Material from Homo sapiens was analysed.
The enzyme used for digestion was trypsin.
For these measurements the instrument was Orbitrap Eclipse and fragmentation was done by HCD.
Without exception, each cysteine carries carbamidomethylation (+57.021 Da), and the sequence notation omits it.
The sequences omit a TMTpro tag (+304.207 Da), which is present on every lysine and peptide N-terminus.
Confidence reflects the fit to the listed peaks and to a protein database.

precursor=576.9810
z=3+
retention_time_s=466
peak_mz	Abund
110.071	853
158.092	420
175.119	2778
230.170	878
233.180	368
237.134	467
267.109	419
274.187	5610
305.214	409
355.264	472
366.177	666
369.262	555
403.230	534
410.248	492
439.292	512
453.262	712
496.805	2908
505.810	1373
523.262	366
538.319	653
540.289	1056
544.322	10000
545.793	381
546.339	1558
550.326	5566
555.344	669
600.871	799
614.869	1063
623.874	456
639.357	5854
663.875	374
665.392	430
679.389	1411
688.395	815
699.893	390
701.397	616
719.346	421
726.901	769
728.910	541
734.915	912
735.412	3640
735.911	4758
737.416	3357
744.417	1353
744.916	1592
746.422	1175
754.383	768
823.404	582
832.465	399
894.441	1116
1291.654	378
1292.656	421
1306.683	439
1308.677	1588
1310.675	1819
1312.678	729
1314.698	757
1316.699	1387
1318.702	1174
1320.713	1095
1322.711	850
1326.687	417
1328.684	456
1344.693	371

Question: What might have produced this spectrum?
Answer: KAS(ph)DVHEVR [99%]

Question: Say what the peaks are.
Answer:
- 544.322: precursor-H3PO4+++
- 639.357: y5
- 274.187: y2
- 496.805: b4-H3PO4++
- 175.119: y1
- 546.339: b5-H3PO4++
- 679.389: b7-H3PO4++
- 894.441: y8-H3PO4
- 614.869: b6-H3PO4++
- 540.289: y4
- 110.071: Imm-H
- 754.383: y6
- 366.177: internal VHE
- 823.404: y7-H3PO4
- 369.262: b1++
- 403.230: y3
- 439.292: b3-H3PO4++
- 237.134: internal VH
- 158.092: y1-NH3
- 267.109: internal HE
- 305.214: intact tag
- 545.793: b4++
- 523.262: y4-NH3

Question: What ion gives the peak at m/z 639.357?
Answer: You are looking at y5 at m/z 639.357, which corresponds to the last 5 residues (VHEVR), charge 1+.